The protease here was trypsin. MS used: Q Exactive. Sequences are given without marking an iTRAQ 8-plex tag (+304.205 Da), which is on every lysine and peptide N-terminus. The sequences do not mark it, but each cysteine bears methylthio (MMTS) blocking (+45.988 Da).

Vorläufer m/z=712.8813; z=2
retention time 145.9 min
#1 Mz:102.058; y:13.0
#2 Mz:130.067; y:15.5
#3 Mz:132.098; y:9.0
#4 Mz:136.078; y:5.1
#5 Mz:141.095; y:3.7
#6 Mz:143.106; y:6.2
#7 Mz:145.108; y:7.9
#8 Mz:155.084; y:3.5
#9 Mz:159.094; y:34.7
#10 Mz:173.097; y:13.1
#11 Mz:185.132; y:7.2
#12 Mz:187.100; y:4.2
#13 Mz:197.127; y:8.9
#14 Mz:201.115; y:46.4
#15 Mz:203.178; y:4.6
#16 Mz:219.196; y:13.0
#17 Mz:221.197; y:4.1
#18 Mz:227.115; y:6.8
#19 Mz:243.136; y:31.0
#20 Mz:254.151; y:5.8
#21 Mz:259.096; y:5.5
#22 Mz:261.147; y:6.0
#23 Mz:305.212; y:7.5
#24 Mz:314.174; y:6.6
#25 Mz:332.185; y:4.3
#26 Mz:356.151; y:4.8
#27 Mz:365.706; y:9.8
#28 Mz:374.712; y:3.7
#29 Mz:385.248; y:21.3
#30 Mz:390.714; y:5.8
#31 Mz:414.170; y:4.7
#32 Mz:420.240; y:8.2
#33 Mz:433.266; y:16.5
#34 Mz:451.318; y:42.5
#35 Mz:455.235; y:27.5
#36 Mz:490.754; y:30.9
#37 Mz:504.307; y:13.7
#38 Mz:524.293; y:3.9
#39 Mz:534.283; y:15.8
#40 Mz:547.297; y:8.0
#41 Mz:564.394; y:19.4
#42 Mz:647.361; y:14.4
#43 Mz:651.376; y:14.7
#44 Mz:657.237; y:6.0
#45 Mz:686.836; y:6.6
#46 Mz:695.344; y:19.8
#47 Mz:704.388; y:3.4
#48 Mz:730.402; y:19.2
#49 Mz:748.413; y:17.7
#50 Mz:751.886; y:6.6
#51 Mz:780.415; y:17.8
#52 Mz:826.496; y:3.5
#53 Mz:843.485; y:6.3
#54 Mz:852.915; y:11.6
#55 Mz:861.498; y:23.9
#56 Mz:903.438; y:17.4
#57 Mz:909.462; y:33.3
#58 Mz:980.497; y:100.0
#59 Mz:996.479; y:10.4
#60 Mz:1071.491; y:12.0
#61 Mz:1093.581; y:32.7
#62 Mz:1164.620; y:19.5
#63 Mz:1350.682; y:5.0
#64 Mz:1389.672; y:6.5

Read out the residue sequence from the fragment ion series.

The 2+ precursor ion, m/z 712.8813, has neutral mass 1423.748 Da.

The b-ion series, read from the N-terminus, with a start of 1.007 (one proton):
b1 433.266: +432.259 = Q with the terminal +304.21
b2 504.307: +71.041 = A
b3 651.376: +147.069 = F
b4 780.415: +129.039 = E
b5 909.462: +129.047 = E
b6 980.497: +71.035 = A
b7 1093.581: +113.084 = L/I
b8 1164.620: +71.039 = A
Last b -> MH+ - H2O (whole peptide): 242.12 = possibly E + L/I

Putting the steps together: QAFEEALA{242.12}. This is not a full sequence. Each L may be isoleucine.

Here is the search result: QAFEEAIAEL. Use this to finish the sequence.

242.12 Da is EL, whose residues add up to 242.127.
Peptide mass: 1423.750 Da (calculated).

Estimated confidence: very strong
Assignments: 243.136 -> y2-H2O; 261.147 -> y2; 305.212 -> intact tag; 314.174 -> y3-H2O; 332.185 -> y3; 433.266 -> b1; 504.307 -> b2; 651.376 -> b3; 780.415 -> b4; 903.438 -> y8-H2O; 909.462 -> b5; 980.497 -> b6; 1093.581 -> b7; 1164.620 -> b8